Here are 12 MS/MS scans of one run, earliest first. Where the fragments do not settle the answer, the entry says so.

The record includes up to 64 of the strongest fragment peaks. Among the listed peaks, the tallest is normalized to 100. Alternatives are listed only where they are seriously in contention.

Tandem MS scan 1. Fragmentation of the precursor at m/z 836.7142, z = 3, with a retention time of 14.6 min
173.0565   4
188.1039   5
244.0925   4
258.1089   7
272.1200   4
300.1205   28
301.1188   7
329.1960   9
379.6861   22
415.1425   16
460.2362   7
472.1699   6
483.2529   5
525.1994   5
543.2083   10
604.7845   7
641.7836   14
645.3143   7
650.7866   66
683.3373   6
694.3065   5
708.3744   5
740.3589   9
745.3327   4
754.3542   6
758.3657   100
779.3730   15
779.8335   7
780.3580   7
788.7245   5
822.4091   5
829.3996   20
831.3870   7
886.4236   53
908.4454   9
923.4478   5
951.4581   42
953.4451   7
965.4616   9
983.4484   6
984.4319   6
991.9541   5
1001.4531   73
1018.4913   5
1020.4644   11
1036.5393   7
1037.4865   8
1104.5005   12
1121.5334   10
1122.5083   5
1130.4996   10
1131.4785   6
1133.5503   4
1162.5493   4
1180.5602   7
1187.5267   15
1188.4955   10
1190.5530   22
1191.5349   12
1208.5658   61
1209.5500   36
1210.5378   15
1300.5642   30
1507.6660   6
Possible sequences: no reliable match

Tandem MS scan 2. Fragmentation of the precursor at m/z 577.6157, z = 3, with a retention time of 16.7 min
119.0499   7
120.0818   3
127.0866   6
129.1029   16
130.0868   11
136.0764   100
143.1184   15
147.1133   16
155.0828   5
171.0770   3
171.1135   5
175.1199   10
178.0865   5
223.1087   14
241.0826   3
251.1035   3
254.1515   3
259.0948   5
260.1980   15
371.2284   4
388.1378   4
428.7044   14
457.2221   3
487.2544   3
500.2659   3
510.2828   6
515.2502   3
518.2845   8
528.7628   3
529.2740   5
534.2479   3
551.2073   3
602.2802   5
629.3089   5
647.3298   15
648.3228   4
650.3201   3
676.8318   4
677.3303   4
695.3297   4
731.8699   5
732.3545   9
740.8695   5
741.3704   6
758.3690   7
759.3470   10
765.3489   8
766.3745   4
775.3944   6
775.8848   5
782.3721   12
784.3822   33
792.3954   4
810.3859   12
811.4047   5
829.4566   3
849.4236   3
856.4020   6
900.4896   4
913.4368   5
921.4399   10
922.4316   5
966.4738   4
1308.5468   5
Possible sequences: {"YSQK(+14.02)EDRYEEEIK": 0.60, "YSQKE(+14.02)DRYEEEIK": 0.25, "YSQKED(+14.02)RYEEEIK": 0.05}
Fragment annotation (first sequence):
119.0499   7 ?
120.0818   3 ?
127.0866   6 ?
129.1029   16 y1-H2O+
130.0868   11 y1-NH3+
136.0764   100 immonium Y
143.1184   15 ?
147.1133   16 y1+
155.0828   5 ?
171.0770   3 ?
171.1135   5 ?
175.1199   10 ?
178.0865   5 ?
223.1087   14 a2+
241.0826   3 EE-H2O internal
251.1035   3 b2+
254.1515   3 ?
259.0948   5 EE internal
260.1980   15 y2+
371.2284   4 y3-H2O+
388.1378   4 EEE internal
428.7044   14 ?
457.2221   3 ?
487.2544   3 SQK(+14.02)E internal
500.2659   3 y4-H2O+
510.2828   6 ?
515.2502   3 QK(+14.02)ED internal
518.2845   8 y4+
528.7628   3 ?
529.2740   5 ?
534.2479   3 b8-NH3++
551.2073   3 ?
602.2802   5 ?
629.3089   5 y5-H2O+
647.3298   15 y5+
648.3228   4 ?
650.3201   3 b5+
676.8318   4 y10++
677.3303   4 y10++ 13C
695.3297   4 ?
731.8699   5 y11-H2O++
732.3545   9 y11-NH3++
740.8695   5 y11++
741.3704   6 y11++ 13C
758.3690   7 ?
759.3470   10 ?
765.3489   8 b6+
766.3745   4 ?
775.3944   6 ?
775.8848   5 y12-NH3++
782.3721   12 ?
784.3822   33 y12++
792.3954   4 ?
810.3859   12 y6+
811.4047   5 ?
829.4566   3 ?
849.4236   3 ?
856.4020   6 ?
900.4896   4 ?
913.4368   5 ?
921.4399   10 b7+
922.4316   5 ?
966.4738   4 y7+
1308.5468   5 ?

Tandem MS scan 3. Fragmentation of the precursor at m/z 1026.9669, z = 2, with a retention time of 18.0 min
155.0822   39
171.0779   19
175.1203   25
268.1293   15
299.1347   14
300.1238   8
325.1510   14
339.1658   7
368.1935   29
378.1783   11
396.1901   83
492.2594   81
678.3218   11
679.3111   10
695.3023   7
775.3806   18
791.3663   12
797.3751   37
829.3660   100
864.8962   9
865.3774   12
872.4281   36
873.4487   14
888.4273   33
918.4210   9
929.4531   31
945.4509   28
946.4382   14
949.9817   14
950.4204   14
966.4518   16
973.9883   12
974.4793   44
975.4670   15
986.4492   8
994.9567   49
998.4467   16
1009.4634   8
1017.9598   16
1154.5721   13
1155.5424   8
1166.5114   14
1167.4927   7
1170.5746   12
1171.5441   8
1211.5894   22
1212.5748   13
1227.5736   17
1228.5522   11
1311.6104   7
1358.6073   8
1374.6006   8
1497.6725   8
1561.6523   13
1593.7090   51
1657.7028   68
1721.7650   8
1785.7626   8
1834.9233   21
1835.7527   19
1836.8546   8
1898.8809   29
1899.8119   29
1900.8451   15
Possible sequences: {"GPP(+15.99)GAP(+15.99)GEM(+15.99)GPQGPPGEP(+15.99)GFR": 0.60}
Fragment annotation:
155.0822   39 b2+
171.0779   19 P(+15.99)G internal
175.1203   25 y1+
268.1293   15 b3+
299.1347   14 GAP(+15.99)G internal
300.1238   8 ?
325.1510   14 b4+
339.1658   7 PP(+15.99)GA internal
368.1935   29 a5+
378.1783   11 b5-H2O+
396.1901   83 b5+
492.2594   81 y4+
678.3218   11 y6+
679.3111   10 ?
695.3023   7 b8+
775.3806   18 y7+
791.3663   12 ?
797.3751   37 y16-CH4SO++
829.3660   100 y16++
864.8962   9 y17++
865.3774   12 ?
872.4281   36 y8+
873.4487   14 ?
888.4273   33 ?
918.4210   9 ?
929.4531   31 y9+
945.4509   28 ?
946.4382   14 ?
949.9817   14 ?
950.4204   14 ?
966.4518   16 y20-CH4SO++
973.9883   12 ?
974.4793   44 ?
975.4670   15 ?
986.4492   8 ?
994.9567   49 p-CH4SO++
998.4467   16 y20++
1009.4634   8 ?
1017.9598   16 p-H2O++
1154.5721   13 y11+
1155.5424   8 ?
1166.5114   14 ?
1167.4927   7 ?
1170.5746   12 ?
1171.5441   8 ?
1211.5894   22 y12+
1212.5748   13 ?
1227.5736   17 ?
1228.5522   11 ?
1311.6104   7 ?
1358.6073   8 y13+
1374.6006   8 ?
1497.6725   8 b17-CH4SO+
1561.6523   13 b17+
1593.7090   51 ?
1657.7028   68 y16+
1721.7650   8 ?
1785.7626   8 y18+
1834.9233   21 ?
1835.7527   19 ?
1836.8546   8 ?
1898.8809   29 ?
1899.8119   29 ?
1900.8451   15 ?

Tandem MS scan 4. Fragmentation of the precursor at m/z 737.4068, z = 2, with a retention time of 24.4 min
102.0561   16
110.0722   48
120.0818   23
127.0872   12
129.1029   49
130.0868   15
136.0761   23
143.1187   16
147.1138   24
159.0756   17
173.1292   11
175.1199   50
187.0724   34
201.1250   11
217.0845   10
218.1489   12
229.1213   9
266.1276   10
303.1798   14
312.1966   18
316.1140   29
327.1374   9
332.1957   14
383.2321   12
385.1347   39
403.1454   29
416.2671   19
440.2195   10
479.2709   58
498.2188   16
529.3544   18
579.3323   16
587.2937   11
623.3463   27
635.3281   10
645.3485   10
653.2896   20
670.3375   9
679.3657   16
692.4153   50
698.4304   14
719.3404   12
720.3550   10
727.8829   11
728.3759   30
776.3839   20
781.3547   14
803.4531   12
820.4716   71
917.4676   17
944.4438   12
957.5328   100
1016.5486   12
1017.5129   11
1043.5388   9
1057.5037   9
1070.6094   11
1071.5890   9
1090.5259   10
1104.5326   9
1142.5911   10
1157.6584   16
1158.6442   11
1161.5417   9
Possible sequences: {"IDFEK(+14.02)EPLGVNAK": 0.25, "IDFE(+14.02)KEPLGVNAK": 0.10, "IDFEKE(+14.02)PLGVNAK": 0.10}
Fragment annotation (first sequence):
102.0561   16 immonium E
110.0722   48 ?
120.0818   23 immonium F
127.0872   12 ?
129.1029   49 y1-H2O+
130.0868   15 y1-NH3+
136.0761   23 ?
143.1187   16 ?
147.1138   24 y1+
159.0756   17 ?
173.1292   11 ?
175.1199   50 ?
187.0724   34 ?
201.1250   11 a2+
217.0845   10 ?
218.1489   12 y2+
229.1213   9 b2+
266.1276   10 ?
303.1798   14 ?
312.1966   18 ?
316.1140   29 ?
327.1374   9 ?
332.1957   14 y3+
383.2321   12 ?
385.1347   39 ?
403.1454   29 ?
416.2671   19 ?
440.2195   10 ?
479.2709   58 ?
498.2188   16 ?
529.3544   18 ?
579.3323   16 ?
587.2937   11 ?
623.3463   27 y11++
635.3281   10 ?
645.3485   10 ?
653.2896   20 ?
670.3375   9 ?
679.3657   16 ?
692.4153   50 ?
698.4304   14 y7+
719.3404   12 ?
720.3550   10 ?
727.8829   11 ?
728.3759   30 ?
776.3839   20 b6+
781.3547   14 ?
803.4531   12 ?
820.4716   71 ?
917.4676   17 ?
944.4438   12 ?
957.5328   100 ?
1016.5486   12 ?
1017.5129   11 ?
1043.5388   9 b9+
1057.5037   9 ?
1070.6094   11 ?
1071.5890   9 ?
1090.5259   10 ?
1104.5326   9 ?
1142.5911   10 b10+
1157.6584   16 ?
1158.6442   11 ?
1161.5417   9 ?

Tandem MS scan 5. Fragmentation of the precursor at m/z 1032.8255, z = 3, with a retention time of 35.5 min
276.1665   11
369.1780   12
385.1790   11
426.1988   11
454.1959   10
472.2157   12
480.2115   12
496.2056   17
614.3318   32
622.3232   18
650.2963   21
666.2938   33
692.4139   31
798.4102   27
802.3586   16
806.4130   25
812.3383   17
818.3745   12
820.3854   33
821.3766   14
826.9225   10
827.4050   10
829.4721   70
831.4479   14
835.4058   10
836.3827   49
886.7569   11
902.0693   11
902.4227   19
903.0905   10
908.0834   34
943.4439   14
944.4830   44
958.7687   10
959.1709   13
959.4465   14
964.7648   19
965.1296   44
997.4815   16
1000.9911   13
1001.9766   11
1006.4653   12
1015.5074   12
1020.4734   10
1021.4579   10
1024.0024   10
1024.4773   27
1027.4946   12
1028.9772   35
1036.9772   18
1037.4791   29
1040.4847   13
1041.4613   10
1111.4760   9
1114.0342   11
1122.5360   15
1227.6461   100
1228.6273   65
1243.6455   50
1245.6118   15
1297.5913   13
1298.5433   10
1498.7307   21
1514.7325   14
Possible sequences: {"GFP(+15.99)GPP(+15.99)GP(+15.99)DGLP(+15.99)GSM(+15.99)GPP(+15.99)GTPSVDHGFLVTR": 0.30}
Fragment annotation:
276.1665   11 y2+
369.1780   12 PP(+15.99)GT internal
385.1790   11 ?
426.1988   11 ?
454.1959   10 ?
472.2157   12 b5+
480.2115   12 ?
496.2056   17 PP(+15.99)GP(+15.99)D internal
614.3318   32 y11++
622.3232   18 ?
650.2963   21 ?
666.2938   33 ?
692.4139   31 y6+
798.4102   27 y15++
802.3586   16 ?
806.4130   25 ?
812.3383   17 ?
818.3745   12 ?
820.3854   33 ?
821.3766   14 ?
826.9225   10 y16++
827.4050   10 ?
829.4721   70 y7+
831.4479   14 ?
835.4058   10 ?
836.3827   49 ?
886.7569   11 ?
902.0693   11 ?
902.4227   19 ?
903.0905   10 ?
908.0834   34 ?
943.4439   14 ?
944.4830   44 y8+
958.7687   10 ?
959.1709   13 ?
959.4465   14 ?
964.7648   19 ?
965.1296   44 ?
997.4815   16 ?
1000.9911   13 ?
1001.9766   11 ?
1006.4653   12 ?
1015.5074   12 ?
1020.4734   10 y20-NH3++
1021.4579   10 ?
1024.0024   10 ?
1024.4773   27 ?
1027.4946   12 ?
1028.9772   35 y20++
1036.9772   18 ?
1037.4791   29 ?
1040.4847   13 b11+
1041.4613   10 ?
1111.4760   9 ?
1114.0342   11 y22++
1122.5360   15 ?
1227.6461   100 y11+
1228.6273   65 ?
1243.6455   50 ?
1245.6118   15 ?
1297.5913   13 b14+
1298.5433   10 ?
1498.7307   21 ?
1514.7325   14 ?

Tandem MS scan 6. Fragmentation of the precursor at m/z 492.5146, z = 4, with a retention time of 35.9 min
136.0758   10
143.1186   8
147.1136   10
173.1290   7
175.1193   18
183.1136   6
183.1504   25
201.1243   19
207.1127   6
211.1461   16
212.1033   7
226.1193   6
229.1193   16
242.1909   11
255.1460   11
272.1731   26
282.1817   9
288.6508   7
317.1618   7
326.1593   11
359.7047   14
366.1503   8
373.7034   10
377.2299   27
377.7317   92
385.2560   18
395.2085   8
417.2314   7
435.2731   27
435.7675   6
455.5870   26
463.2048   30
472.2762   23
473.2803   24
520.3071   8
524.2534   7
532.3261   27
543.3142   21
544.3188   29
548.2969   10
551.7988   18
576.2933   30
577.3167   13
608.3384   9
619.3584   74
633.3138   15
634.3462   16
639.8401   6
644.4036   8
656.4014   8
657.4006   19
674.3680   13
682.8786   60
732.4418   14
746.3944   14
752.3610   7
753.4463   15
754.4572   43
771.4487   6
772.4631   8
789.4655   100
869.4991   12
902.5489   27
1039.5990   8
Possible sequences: no reliable match

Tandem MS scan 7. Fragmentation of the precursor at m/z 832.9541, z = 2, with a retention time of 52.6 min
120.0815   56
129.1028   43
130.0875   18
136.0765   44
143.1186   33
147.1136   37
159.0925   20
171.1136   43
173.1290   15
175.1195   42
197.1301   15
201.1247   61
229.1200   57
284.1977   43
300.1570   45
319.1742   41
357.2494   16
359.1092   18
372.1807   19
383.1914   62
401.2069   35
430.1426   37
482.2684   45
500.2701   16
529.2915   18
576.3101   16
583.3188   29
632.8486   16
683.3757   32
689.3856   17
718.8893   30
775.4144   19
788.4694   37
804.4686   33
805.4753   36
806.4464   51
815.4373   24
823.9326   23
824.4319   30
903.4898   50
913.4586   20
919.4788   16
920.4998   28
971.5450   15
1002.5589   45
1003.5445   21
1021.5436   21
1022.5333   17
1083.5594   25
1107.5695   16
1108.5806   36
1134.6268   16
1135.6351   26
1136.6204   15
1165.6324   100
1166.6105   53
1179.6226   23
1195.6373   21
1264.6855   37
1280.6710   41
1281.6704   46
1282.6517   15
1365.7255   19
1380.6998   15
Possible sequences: {"DLATVYVDVLK(+14.02)DSGR": 0.70, "DLATVYVDVLKD(+14.02)SGR": 0.20}
Fragment annotation (first sequence):
120.0815   56 ?
129.1028   43 ?
130.0875   18 ?
136.0765   44 immonium Y
143.1186   33 ?
147.1136   37 ?
159.0925   20 ?
171.1136   43 ?
173.1290   15 ?
175.1195   42 y1+
197.1301   15 ?
201.1247   61 a2+
229.1200   57 b2+
284.1977   43 ?
300.1570   45 b3+
319.1742   41 y3+
357.2494   16 ?
359.1092   18 ?
372.1807   19 ?
383.1914   62 b4-H2O+
401.2069   35 b4+
430.1426   37 ?
482.2684   45 b5-H2O+
500.2701   16 b5+
529.2915   18 ?
576.3101   16 y5+
583.3188   29 y10++
632.8486   16 y11++
683.3757   32 y12++
689.3856   17 y6+
718.8893   30 y13++
775.4144   19 ?
788.4694   37 y7+
804.4686   33 ?
805.4753   36 ?
806.4464   51 ?
815.4373   24 ?
823.9326   23 p-H2O++
824.4319   30 p-NH3++
903.4898   50 y8+
913.4586   20 ?
919.4788   16 ?
920.4998   28 ?
971.5450   15 ?
1002.5589   45 y9+
1003.5445   21 ?
1021.5436   21 ?
1022.5333   17 ?
1083.5594   25 ?
1107.5695   16 ?
1108.5806   36 ?
1134.6268   16 ?
1135.6351   26 ?
1136.6204   15 ?
1165.6324   100 y10+
1166.6105   53 ?
1179.6226   23 ?
1195.6373   21 ?
1264.6855   37 y11+
1280.6710   41 ?
1281.6704   46 ?
1282.6517   15 ?
1365.7255   19 y12+
1380.6998   15 ?

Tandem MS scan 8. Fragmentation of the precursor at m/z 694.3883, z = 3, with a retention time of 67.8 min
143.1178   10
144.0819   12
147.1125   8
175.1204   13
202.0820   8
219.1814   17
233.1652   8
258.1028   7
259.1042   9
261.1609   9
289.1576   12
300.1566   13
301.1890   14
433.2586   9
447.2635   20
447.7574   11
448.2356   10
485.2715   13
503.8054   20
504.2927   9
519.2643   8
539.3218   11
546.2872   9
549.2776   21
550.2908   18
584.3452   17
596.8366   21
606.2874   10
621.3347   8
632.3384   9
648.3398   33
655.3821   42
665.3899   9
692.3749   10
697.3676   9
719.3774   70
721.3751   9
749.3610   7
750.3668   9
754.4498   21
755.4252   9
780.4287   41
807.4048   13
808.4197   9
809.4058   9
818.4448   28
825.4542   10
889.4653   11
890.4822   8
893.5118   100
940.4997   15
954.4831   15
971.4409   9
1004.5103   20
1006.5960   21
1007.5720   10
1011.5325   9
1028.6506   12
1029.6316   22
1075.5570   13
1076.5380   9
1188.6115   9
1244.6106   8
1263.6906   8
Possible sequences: not identified

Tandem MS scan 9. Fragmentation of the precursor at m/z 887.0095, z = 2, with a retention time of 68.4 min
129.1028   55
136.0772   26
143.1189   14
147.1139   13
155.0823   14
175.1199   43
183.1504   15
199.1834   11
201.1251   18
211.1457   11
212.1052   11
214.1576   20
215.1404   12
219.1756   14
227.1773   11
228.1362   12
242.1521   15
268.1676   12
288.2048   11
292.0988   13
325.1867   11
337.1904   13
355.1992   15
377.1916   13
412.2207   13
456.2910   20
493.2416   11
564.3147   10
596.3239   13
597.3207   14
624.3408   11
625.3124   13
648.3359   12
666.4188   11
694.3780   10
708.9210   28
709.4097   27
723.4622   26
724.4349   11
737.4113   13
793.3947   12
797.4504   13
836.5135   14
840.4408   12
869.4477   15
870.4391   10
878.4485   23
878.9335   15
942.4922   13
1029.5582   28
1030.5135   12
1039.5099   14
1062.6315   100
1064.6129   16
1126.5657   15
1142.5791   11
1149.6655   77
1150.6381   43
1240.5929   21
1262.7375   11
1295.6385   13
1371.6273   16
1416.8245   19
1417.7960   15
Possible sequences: {"N(+0.98)ALGPGLSPELGPLPALR": 0.95}
Fragment annotation:
129.1028   55 ?
136.0772   26 ?
143.1189   14 ?
147.1139   13 ?
155.0823   14 ?
175.1199   43 y1+
183.1504   15 ?
199.1834   11 ?
201.1251   18 ?
211.1457   11 ?
212.1052   11 GPG internal
214.1576   20 ?
215.1404   12 ?
219.1756   14 ?
227.1773   11 ?
228.1362   12 ?
242.1521   15 ALG internal
268.1676   12 LGP internal
288.2048   11 y2+
292.0988   13 ?
325.1867   11 LGPG internal
337.1904   13 ?
355.1992   15 PGLS internal
377.1916   13 ?
412.2207   13 ?
456.2910   20 y4+
493.2416   11 b6-H2O+
564.3147   10 ?
596.3239   13 ?
597.3207   14 ?
624.3408   11 b7+
625.3124   13 ?
648.3359   12 ?
666.4188   11 y6+
694.3780   10 ?
708.9210   28 y14++
709.4097   27 ?
723.4622   26 y7+
724.4349   11 ?
737.4113   13 y15++
793.3947   12 ?
797.4504   13 ?
836.5135   14 ?
840.4408   12 ?
869.4477   15 ?
870.4391   10 ?
878.4485   23 ?
878.9335   15 ?
942.4922   13 ?
1029.5582   28 ?
1030.5135   12 ?
1039.5099   14 ?
1062.6315   100 y10+
1064.6129   16 ?
1126.5657   15 ?
1142.5791   11 ?
1149.6655   77 y11+
1150.6381   43 ?
1240.5929   21 ?
1262.7375   11 y12+
1295.6385   13 ?
1371.6273   16 ?
1416.8245   19 y14+
1417.7960   15 ?

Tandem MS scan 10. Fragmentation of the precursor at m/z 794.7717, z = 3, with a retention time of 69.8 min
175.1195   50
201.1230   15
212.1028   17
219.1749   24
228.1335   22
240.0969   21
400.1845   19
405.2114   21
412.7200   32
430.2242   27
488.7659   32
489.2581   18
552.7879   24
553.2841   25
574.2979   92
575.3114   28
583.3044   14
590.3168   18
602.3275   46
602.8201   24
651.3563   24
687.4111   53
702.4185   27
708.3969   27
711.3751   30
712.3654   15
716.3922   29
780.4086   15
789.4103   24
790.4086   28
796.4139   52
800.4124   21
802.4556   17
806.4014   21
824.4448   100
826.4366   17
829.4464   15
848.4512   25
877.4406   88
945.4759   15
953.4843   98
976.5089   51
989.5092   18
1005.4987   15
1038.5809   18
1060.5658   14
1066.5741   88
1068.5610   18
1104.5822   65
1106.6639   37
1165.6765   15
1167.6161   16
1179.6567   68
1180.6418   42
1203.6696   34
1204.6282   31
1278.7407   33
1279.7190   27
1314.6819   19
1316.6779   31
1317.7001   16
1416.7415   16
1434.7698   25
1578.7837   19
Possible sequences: {"K(+14.02)FDVNTSAVQVLIEHIGNLDR": 0.65, "KFD(+14.02)VNTSAVQVLIEHIGNLDR": 0.20}
Fragment annotation (first sequence):
175.1195   50 y1+
201.1230   15 ?
212.1028   17 ?
219.1749   24 ?
228.1335   22 VQ internal
240.0969   21 ?
400.1845   19 GNLD internal
405.2114   21 b3+
412.7200   32 y7++
430.2242   27 b8-H2O++
488.7659   32 b9++
489.2581   18 ?
552.7879   24 b10++
553.2841   25 ?
574.2979   92 y5+
575.3114   28 ?
583.3044   14 ?
590.3168   18 y10++
602.3275   46 b11++
602.8201   24 ?
651.3563   24 ?
687.4111   53 ?
702.4185   27 ?
708.3969   27 ?
711.3751   30 ?
712.3654   15 ?
716.3922   29 ?
780.4086   15 ?
789.4103   24 ?
790.4086   28 ?
796.4139   52 ?
800.4124   21 ?
802.4556   17 ?
806.4014   21 b7+
824.4448   100 y7+
826.4366   17 ?
829.4464   15 ?
848.4512   25 b15++
877.4406   88 b8+
945.4759   15 ?
953.4843   98 y8+
976.5089   51 b9+
989.5092   18 ?
1005.4987   15 ?
1038.5809   18 ?
1060.5658   14 ?
1066.5741   88 y9+
1068.5610   18 ?
1104.5822   65 b10+
1106.6639   37 ?
1165.6765   15 ?
1167.6161   16 ?
1179.6567   68 y10+
1180.6418   42 ?
1203.6696   34 ?
1204.6282   31 ?
1278.7407   33 y11+
1279.7190   27 ?
1314.6819   19 ?
1316.6779   31 ?
1317.7001   16 ?
1416.7415   16 ?
1434.7698   25 ?
1578.7837   19 ?

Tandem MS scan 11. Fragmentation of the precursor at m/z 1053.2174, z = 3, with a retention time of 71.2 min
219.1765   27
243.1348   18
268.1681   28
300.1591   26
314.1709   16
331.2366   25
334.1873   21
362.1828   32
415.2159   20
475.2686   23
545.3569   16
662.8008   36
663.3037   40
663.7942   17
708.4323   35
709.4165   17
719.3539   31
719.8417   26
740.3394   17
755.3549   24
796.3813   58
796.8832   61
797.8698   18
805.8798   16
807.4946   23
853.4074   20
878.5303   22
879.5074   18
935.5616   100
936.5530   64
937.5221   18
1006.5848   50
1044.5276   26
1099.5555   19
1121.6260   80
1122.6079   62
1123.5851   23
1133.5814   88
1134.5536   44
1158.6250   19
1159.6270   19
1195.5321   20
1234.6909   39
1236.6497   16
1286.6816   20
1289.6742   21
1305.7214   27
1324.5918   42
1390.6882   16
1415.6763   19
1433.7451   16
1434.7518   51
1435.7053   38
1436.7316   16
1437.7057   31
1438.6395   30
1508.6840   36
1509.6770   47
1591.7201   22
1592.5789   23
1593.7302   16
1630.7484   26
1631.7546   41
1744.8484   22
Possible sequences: {"LADLMEQHQEELATIEALDAGAVYTLALK at M+1": 0.75}
Fragment annotation:
219.1765   27 ?
243.1348   18 ?
268.1681   28 ?
300.1591   26 b3+
314.1709   16 ELA internal
331.2366   25 y3+
334.1873   21 ?
362.1828   32 ?
415.2159   20 ELAT internal
475.2686   23 ?
545.3569   16 y5+
662.8008   36 b11++
663.3037   40 b11++ 13C
663.7942   17 ?
708.4323   35 y6+
709.4165   17 ?
719.3539   31 ?
719.8417   26 ?
740.3394   17 ?
755.3549   24 ?
796.3813   58 b14-H2O++
796.8832   61 b14-H2O++ 13C
797.8698   18 ?
805.8798   16 ?
807.4946   23 y7+
853.4074   20 b15-NH3++
878.5303   22 y8+
879.5074   18 ?
935.5616   100 y9+
936.5530   64 ?
937.5221   18 ?
1006.5848   50 y10+
1044.5276   26 ?
1099.5555   19 ?
1121.6260   80 y11+
1122.6079   62 ?
1123.5851   23 ?
1133.5814   88 ?
1134.5536   44 ?
1158.6250   19 ?
1159.6270   19 ?
1195.5321   20 b10+
1234.6909   39 y12+
1236.6497   16 ?
1286.6816   20 ?
1289.6742   21 ?
1305.7214   27 y13+
1324.5918   42 b11+
1390.6882   16 ?
1415.6763   19 ?
1433.7451   16 ?
1434.7518   51 ?
1435.7053   38 ?
1436.7316   16 ?
1437.7057   31 ?
1438.6395   30 ?
1508.6840   36 b13+
1509.6770   47 b13+ 13C
1591.7201   22 b14-H2O+
1592.5789   23 ?
1593.7302   16 ?
1630.7484   26 ?
1631.7546   41 ?
1744.8484   22 ?

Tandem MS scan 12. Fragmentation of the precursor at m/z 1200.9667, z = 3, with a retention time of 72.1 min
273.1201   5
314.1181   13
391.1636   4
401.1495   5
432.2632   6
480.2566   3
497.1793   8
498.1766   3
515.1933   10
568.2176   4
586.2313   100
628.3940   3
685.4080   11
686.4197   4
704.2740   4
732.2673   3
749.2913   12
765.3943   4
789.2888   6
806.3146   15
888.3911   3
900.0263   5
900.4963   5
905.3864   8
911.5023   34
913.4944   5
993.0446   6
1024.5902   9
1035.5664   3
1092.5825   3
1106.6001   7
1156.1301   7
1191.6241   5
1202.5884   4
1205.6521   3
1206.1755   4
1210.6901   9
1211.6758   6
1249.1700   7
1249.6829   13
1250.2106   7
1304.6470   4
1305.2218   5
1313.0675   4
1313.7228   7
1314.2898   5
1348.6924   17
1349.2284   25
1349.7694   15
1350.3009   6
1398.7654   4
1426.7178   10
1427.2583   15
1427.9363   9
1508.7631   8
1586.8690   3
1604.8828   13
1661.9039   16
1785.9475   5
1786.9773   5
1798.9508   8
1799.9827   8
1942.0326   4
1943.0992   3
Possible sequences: {"C(+39.99)VASNAYGVAQSVVNLSVHGPPTVSVLPEGPVWVK": 0.70}
Fragment annotation:
273.1201   5 ASN internal
314.1181   13 b3+
391.1636   4 ?
401.1495   5 b4+
432.2632   6 y3+
480.2566   3 ?
497.1793   8 b5-H2O+
498.1766   3 ?
515.1933   10 b5+
568.2176   4 b6-H2O+
586.2313   100 b6+
628.3940   3 y5+
685.4080   11 y6+
686.4197   4 ?
704.2740   4 ?
732.2673   3 b7-NH3+
749.2913   12 b7+
765.3943   4 ?
789.2888   6 b8-NH3+
806.3146   15 b8+
888.3911   3 ?
900.0263   5 ?
900.4963   5 ?
905.3864   8 b9+
911.5023   34 y8+
913.4944   5 ?
993.0446   6 y19++
1024.5902   9 y9+
1035.5664   3 ?
1092.5825   3 ?
1106.6001   7 y21++
1156.1301   7 y22++
1191.6241   5 ?
1202.5884   4 ?
1205.6521   3 ?
1206.1755   4 ?
1210.6901   9 y11+
1211.6758   6 ?
1249.1700   7 y24++
1249.6829   13 ?
1250.2106   7 ?
1304.6470   4 ?
1305.2218   5 ?
1313.0675   4 ?
1313.7228   7 ?
1314.2898   5 ?
1348.6924   17 ?
1349.2284   25 ?
1349.7694   15 ?
1350.3009   6 ?
1398.7654   4 ?
1426.7178   10 ?
1427.2583   15 ?
1427.9363   9 ?
1508.7631   8 ?
1586.8690   3 y15-H2O+
1604.8828   13 y15+
1661.9039   16 y16+
1785.9475   5 ?
1786.9773   5 ?
1798.9508   8 y17+
1799.9827   8 ?
1942.0326   4 ?
1943.0992   3 ?

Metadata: Derived from Homo sapiens. Conditions of this sample: material: kidney biopsy, formalin-fixed paraffin-embedded; clinical group: focal segmental glomerulosclerosis (children). Proteins were cut into peptides with trypsin. How were the spectra acquired? On Q Exactive HF, using HCD.